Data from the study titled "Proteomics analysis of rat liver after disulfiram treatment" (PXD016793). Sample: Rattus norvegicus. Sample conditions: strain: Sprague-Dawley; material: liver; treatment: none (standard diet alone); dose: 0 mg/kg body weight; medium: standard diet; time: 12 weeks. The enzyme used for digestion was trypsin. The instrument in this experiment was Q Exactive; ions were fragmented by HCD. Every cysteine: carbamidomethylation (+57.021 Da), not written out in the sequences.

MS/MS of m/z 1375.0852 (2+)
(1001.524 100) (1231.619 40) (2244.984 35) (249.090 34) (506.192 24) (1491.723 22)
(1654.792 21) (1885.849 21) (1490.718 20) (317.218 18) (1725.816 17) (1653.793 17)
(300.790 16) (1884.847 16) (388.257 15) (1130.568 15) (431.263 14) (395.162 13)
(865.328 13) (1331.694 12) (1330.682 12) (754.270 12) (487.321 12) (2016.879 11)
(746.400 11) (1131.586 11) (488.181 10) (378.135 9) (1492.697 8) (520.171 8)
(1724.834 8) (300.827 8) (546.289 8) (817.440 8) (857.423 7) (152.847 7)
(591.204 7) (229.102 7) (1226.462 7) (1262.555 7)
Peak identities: 317.218 -> y3 +GIK; 388.257 -> y4 +A; 487.321 -> y5 +V; 746.400 -> y8 +GSD; 817.440 -> y9 +A; 1001.524 -> y11 +PS; 1130.568 -> y12 +E; 1231.619 -> y13 +T; 1330.682 -> y14 +V; 1490.718 -> y15 +C; 1653.793 -> y16 +Y; 1724.834 -> y17 +A; 1884.847 -> y18 +C; 249.090 -> b2 +M[Oxidation]T; 378.135 -> b3 +E; 506.192 -> b4 +Q; 865.328 -> b7 +PMM; 488.181 -> b4-H2O; 229.102 -> int PM; 520.171 -> int PMMC; 591.204 -> int PMMCA; 754.270 -> int PMMCAY; 1331.694 -> y14 M+1; 1491.723 -> y15 M+1; 1654.792 -> y16 M+1; 1885.849 -> y18 M+1
Proposed peptides:
1. M[Oxidation]TEQPMMCAYCVTEPSAGSDVAGIK [very strong, 99%]
Elemental formula: C112H181N29O41S5
Monoisotopic mass: 2748.1573 Da
Precursor error: -0.5 ppm
Share of listed intensity explained: 75%
Bond coverage: 16 of 24
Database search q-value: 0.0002
Protein's organism: Rattus norvegicus
Measured neutral mass: 2748.156 Da